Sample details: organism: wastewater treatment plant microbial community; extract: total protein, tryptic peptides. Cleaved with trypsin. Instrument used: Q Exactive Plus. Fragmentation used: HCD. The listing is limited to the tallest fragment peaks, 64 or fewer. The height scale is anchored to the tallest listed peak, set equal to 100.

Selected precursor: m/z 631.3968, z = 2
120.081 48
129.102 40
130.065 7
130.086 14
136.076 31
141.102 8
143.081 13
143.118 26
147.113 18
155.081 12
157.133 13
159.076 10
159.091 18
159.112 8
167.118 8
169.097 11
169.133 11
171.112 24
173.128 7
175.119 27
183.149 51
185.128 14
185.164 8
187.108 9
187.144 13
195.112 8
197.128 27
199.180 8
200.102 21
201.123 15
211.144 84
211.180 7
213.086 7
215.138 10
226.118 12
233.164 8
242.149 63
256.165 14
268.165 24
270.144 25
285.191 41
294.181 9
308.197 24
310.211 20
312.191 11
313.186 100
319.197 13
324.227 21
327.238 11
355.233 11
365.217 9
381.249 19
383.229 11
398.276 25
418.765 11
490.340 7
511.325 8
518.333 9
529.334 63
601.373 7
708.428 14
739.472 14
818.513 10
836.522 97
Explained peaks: {"129.102": "y1-H2O", "130.086": "y1-NH3", "143.081": "b2", "147.113": "y1", "201.123": "y2-NH3", "242.149": "int ALG", "256.165": "b3", "268.165": "int GIP", "285.191": "a4", "294.181": "int PLT-H2O", "308.197": "int IPP", "312.191": "int PLT", "313.186": "b4", "319.197": "y3", "324.227": "int LPL", "355.233": "int ALGI", "365.217": "int GIPP", "381.249": "int LGIP", "383.229": "int PLTA", "418.765": "y8 2+", "511.325": "y5-H2O", "518.333": "int PPLPL", "529.334": "y5", "739.472": "y7", "818.513": "y8-H2O", "836.522": "y8"}
First choice: AALGIPPLPLTAK (99%)
Elemental formula: C60H104N14O15 | Theoretical neutral mass: 1260.7806 Da | Precursor error: -1.2 ppm | Explained intensity: 51% | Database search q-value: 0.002 | Observed mass: 1260.779 Da